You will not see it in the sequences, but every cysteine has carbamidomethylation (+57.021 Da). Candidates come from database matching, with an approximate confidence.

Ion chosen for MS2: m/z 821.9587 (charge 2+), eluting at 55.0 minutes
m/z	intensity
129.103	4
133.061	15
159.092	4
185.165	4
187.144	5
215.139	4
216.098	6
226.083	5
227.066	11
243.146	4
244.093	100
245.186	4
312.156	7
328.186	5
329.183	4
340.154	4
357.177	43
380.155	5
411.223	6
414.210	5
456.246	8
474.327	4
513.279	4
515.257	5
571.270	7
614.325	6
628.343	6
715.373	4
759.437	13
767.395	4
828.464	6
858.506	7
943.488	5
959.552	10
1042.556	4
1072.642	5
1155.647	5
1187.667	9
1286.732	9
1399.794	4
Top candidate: DQIVDLTVGNNKTLL
Confidence: confident
Modified residues: none; Calculated monoisotopic mass: 1641.8938 Da; Precursor error: +5.5 ppm; Intensity explained: 75%; Bond coverage: 9 of 14; Protein's organism: Homo sapiens; Observed mass: 1641.903 Da; Residues the ladder does not order: D1-Q2, G9-N11, K12-T13
Peak identities: {"b2": 244.09, "b3": 357.18, "y7": 759.44, "b2-17": 227.07, "y9": 959.55, "y12": 1286.73, "y11": 1187.67, "b4": 456.25, "y8": 858.51, "b5": 571.27, "a2": 216.10, "int. GNNK": 414.21, "int. IVD": 328.19, "b2-18": 226.08, "y10": 1072.64, "int. LT-28": 187.14, "int. NK": 243.15, "int. LT": 215.14, "a3": 329.18, "y4": 474.33, "y2": 245.19, "b3-17": 340.15, "b7-18": 767.40}

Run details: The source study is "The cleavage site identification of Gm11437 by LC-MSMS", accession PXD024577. The material is from Mus musculus. Experimental condition: strain: Sf9 cells; material: purified protein from culture medium (gel band); genotype: expression of mouse Gm11437-FLAG-His; extract: in-gel digestion. The sample was digested using trypsin. Acquisition was done on Q Exactive.